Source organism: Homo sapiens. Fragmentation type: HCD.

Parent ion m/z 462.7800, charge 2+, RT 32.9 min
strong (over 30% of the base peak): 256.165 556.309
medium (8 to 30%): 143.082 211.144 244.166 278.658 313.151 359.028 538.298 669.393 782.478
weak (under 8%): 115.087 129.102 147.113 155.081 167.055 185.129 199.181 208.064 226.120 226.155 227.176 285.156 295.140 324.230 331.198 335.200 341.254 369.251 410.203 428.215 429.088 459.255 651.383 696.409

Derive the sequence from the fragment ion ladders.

Neutral mass 923.545 Da (precursor m/z 462.7800, 2+).

Reading the y ions from the C-terminus, with water plus a proton (19.018) as the start:
y1 147.113: +128.095 = K
y2 244.166: +97.053 = P
y3 331.198: +87.032 = S
y ion 459.255: +128.057 = a gap that fits Q, or A + G (order open)
y ion 556.309: +97.054 = P
y ion 669.393: +113.084 = L/I
y ion 782.478: +113.085 = L/I
Step from the final y ion to the whole peptide (MH+): 142.07 = perhaps A + A

Take a proton (1.007) as the start and read the b series from the N-terminus:
b2 143.082: +142.075 = perhaps A + A
b3 256.165: +113.083 = L/I
b4 369.251: +113.086 = L/I

Combined: [142.075]LLP[128.057]SPK. These steps give only the mass of each gap. L is written for L/I.

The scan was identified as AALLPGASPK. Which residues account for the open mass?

- AA: calculated 142.074, observed 142.075
- GA: calculated 128.059, observed 128.057
Whole peptide: calculated 923.544 Da, measured 923.545.

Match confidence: very high
Peak assignments: y6 (556.31) | b3 (256.17) | y6(2+) (278.66) | y7 (669.39) | y2 (244.17) | int. LP (211.14) | int. PGAS (313.15) | y6-18 (538.30) | y8 (782.48) | b2 (143.08) | int. LL-28 (199.18) | a2 (115.09) | y3 (331.20) | y5 (459.26) | y2-18 (226.16) | a4 (341.25) | y1-18 (129.10) | int. PGA (226.12) | int. LL (227.18) | y7-18 (651.38) | int. PG (155.08) | y1 (147.11) | int. PGASP (410.20) | int. AL (185.13) | b4 (369.25) | y7(2+) (335.20) | int. LLP (324.23)